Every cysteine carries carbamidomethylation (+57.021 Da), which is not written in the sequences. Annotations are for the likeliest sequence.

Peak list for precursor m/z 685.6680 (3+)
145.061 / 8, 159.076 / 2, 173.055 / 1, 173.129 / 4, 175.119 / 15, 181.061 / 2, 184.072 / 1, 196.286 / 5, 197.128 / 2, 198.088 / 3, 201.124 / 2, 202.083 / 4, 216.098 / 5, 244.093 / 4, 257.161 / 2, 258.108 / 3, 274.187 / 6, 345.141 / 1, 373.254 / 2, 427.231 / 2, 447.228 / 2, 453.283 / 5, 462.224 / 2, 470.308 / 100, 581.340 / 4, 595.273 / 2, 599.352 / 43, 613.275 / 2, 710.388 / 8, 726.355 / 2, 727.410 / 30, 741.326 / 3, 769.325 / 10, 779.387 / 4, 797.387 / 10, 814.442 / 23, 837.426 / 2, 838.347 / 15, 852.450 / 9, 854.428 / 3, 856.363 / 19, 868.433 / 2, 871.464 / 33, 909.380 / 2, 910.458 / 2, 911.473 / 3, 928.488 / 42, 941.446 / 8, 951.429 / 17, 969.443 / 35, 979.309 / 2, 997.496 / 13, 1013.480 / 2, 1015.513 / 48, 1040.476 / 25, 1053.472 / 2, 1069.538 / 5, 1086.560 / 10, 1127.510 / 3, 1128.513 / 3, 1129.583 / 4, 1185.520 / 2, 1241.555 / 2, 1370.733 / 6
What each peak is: 470.31 = y4; 1015.51 = y10; 599.35 = y5; 928.49 = y9; 969.44 = b10; 871.46 = y8; 727.41 = y6; 1040.48 = b11; 814.44 = y7; 856.36 = b9; 951.43 = b10-H2O; 175.12 = y1; 838.35 = b9-H2O; 997.50 = y10-H2O; 769.33 = b8; 1086.56 = y11; 710.39 = y6-NH3; 145.06 = a2; 941.45 = a10; 274.19 = y2; 453.28 = y4-NH3; 216.10 = a3; 1069.54 = y11-NH3; 581.34 = y5-H2O; 202.08 = int. SGG; 244.09 = b3; 173.13 = int. SL-CO; 1128.51 = b12 isotope; 1127.51 = b12; 854.43 = y8-NH3; 258.11 = int. QE; 613.28 = int. PSHGFS; 201.12 = int. SL; 1241.56 = b14; 257.16 = y2-NH3; 373.25 = y3; 427.23 = y8-H2O++; 197.13 = int. PV; 159.08 = int. AS; 173.06 = b2; 345.14 = int. SQE; 184.07 = int. SGG-H2O
Proposed peptide: GDAPSHGFSLASGGSQEPVVR - firm, 99%
Modifications: none; Formula: C87H135N27O31; Precursor mass error: +0.2 ppm; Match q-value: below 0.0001; Protein match: Importin N-terminal domain-containing protein (SMACR_03497, A0A8S8ZF36); Protein positions: 49-69; Organism: Sordaria macrospora; Measured neutral mass: 2053.982 Da

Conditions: Species sampled: Sordaria macrospora. Conditions of this sample: strain: R19027 (wild type); genotype: wild type; genome: PRJNA391581; material: mycelium; time: 7 days; medium: BMM liquid medium; method: trypsin digestion, pH 8. Cleavage enzyme: trypsin.